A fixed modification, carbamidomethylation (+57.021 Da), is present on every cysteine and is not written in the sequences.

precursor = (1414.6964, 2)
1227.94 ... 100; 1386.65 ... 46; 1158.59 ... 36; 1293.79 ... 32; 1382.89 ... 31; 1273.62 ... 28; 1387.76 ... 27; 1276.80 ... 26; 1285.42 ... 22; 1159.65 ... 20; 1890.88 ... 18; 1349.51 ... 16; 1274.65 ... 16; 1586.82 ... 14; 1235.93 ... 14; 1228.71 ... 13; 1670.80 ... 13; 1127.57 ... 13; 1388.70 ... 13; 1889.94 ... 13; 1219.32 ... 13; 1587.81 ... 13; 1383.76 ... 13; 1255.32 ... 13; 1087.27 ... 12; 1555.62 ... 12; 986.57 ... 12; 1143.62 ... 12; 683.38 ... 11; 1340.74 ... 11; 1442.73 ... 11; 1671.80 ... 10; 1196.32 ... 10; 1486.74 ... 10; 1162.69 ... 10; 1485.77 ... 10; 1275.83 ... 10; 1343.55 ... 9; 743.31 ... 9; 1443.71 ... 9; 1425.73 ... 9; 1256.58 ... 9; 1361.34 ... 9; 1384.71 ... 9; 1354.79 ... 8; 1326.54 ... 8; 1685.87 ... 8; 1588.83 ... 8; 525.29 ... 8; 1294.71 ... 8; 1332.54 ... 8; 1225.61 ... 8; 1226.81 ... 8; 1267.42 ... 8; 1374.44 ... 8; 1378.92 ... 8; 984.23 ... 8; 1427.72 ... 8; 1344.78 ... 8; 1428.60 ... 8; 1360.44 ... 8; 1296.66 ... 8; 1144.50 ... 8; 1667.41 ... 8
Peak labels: y9 (986.57) | y11 +GD (1158.59) | y12 +D (1273.62) | y13 +I (1386.65) | y14 +V (1485.77) | y15 +T (1586.82) | y16 +V (1685.87) | y18 +GM[Oxidation] (1889.94) | y21²⁺ +SPV (1087.27) | y24²⁺ +PAL (1227.94) | b7 (743.31) | b13 (1343.55) | b14 +V (1442.73) | b16 +ID (1670.80) | y12-NH3 (1256.58) | b5-H2O (525.29) | b12-NH3 (1225.61) | b13-NH3 (1326.54) | b14-NH3 (1425.73) | b11 or y22²⁺ (1143.62) | y11+i (1159.65) | y12+i (1274.65) | y13+i (1387.76) | b14+i (1443.71) | y14+i (1486.74) | y15+i (1587.81) | b16+i (1671.80) | y18+i (1890.88)
Matches: {"ENMPALSPVGM[Oxidation]VTVIDGDKGENAQVQL": 0.99}
Formula: C119H198N32O43S2; Monoisotopic mass: 2827.3732 Da; Species: Homo sapiens; Cleavage: one end was not made by the enzyme; Order not shown by the fragments: E1-M3, P4-L6, P8-V9, G10-M11, G17-D18, K19-L27

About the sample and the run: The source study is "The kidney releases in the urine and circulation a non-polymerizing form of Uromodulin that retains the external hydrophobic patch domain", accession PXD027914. Biological source: Homo sapiens. Recorded for this sample: method: Orbitrap Fusion Lumos, chymotrypsin digest, CID. Protease: chymotrypsin. Fragmentation was carried out by CID. Fragment m/z values are accurate only to about 0.5.